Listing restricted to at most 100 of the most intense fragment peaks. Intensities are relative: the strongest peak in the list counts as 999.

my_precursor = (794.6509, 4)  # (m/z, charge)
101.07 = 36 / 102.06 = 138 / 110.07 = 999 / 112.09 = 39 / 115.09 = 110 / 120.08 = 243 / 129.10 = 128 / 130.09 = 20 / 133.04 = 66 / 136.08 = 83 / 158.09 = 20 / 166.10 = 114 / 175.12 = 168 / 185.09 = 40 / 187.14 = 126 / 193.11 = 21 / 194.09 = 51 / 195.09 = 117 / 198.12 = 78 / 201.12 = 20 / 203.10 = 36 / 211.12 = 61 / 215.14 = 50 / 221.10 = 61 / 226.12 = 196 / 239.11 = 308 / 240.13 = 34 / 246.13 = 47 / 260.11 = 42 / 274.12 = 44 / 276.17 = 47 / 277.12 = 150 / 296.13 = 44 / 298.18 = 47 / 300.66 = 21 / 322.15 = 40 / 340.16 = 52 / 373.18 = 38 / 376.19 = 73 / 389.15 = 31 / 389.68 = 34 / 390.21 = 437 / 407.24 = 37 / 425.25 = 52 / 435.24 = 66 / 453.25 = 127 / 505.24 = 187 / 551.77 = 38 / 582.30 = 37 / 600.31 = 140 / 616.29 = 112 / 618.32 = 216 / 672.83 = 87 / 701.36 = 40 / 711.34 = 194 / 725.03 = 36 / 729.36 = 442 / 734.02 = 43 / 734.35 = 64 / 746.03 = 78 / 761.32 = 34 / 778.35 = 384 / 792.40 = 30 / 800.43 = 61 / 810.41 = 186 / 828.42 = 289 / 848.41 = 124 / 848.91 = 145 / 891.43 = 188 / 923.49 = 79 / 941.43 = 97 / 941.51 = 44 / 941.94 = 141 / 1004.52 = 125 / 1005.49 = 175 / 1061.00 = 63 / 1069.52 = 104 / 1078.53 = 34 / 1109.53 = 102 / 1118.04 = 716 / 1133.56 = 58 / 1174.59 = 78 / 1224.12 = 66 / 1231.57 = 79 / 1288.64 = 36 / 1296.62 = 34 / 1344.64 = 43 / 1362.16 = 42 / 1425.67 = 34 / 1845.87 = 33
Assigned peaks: 101.07 (Q immonium), 102.06 (E immonium), 110.07 (H immonium), 112.09 (R-NH3 immonium), 120.08 (F immonium), 133.04 (C(cam) immonium), 136.08 (Y immonium), 158.09 (y1-NH3), 175.12 (y1), 185.09 (int. TT-H2O), 187.14 (int. TI-CO), 198.12 (int. PQ-CO), 203.10 (int. TT), 211.12 (a2), 215.14 (int. TI), 221.10 (b2-H2O), 226.12 (int. PQ), 239.11 (b2), 246.13 (int. LC[+57.0215]-CO), 274.12 (int. LC[+57.0215]), 276.17 (y2), 277.12 (int. FE), 300.66 (b5^2+), 322.15 (b3-H2O), 340.16 (b3), 373.18 (y3-NH3), 376.19 (int. FEV), 389.15 (int. C[+57.0215]LD), 389.68 (y6^2+), 390.21 (y3), 425.25 (a4), 435.24 (b4-H2O), 453.25 (b4), 505.24 (y4), 582.30 (b5-H2O), 600.31 (b5), 618.32 (y5), 701.36 (a6), 711.34 (b6-H2O), 729.36 (b6), 761.32 (y6-NH3), 778.35 (y6), 800.43 (a7), 810.41 (b7-H2O), 828.42 (b7), 848.41 (y13^2+), 848.91 (y13^2+ 13C), 891.43 (y7), 923.49 (b8-H2O), 941.51 (b8), 1004.52 (y8), 1005.49 (y16^2+), 1061.00 (y17-NH3^2+), 1069.52 (y17^2+), 1109.53 (y18-NH3^2+), 1118.04 (y18^2+), 1133.56 (y9), 1174.59 (y19^2+), 1224.12 (y20^2+), 1288.64 (y21^2+), 1296.62 (y10), 1362.16 (y22^2+)
Sequences that fit:
- HTTIFEVLPQKADRDQYELLC[+57.0215]LDNTR: 99%
Modifications: carbamidomethylation on C21
Molecular formula: C138H219N39O45S
Explained intensity: 83%
Backbone bonds with an ion: 20 of 25
Neutral mass: 3174.574 Da

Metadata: Material from Rattus norvegicus was analysed. Sample conditions: method: nanoLC-MS/MS, data-dependent acquisition, label-free. The sample was digested using trypsin.